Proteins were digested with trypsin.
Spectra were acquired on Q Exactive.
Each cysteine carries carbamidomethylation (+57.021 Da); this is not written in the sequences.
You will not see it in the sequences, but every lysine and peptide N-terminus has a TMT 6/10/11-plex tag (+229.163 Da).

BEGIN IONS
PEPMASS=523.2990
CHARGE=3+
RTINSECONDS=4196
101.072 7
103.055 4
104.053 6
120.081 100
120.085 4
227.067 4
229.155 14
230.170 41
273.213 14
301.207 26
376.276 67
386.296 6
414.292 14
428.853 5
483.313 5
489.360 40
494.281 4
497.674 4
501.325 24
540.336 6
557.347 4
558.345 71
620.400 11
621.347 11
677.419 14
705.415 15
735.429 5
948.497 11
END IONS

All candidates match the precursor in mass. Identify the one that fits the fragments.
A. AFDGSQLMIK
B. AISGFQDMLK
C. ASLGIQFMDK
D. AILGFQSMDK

Option B. In terms of matched b and y ions, the counts are 5 for A, 10 for B, 4 for C and 3 for D.

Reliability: firm, 99%
What each peak is:
- imm Q, 101.072
- imm M, 104.053
- imm F, 120.081
- cleaved tag, 230.170
- a1, 273.213
- b1, 301.207
- y1, 376.276
- a2, 386.296
- b2, 414.292
- b3-H2O, 483.313
- y2, 489.360
- b3, 501.325
- b4-H2O, 540.336
- b4, 558.345
- y3, 620.400
- a5, 677.419
- b5, 705.415
- y4, 735.429
- b7, 948.497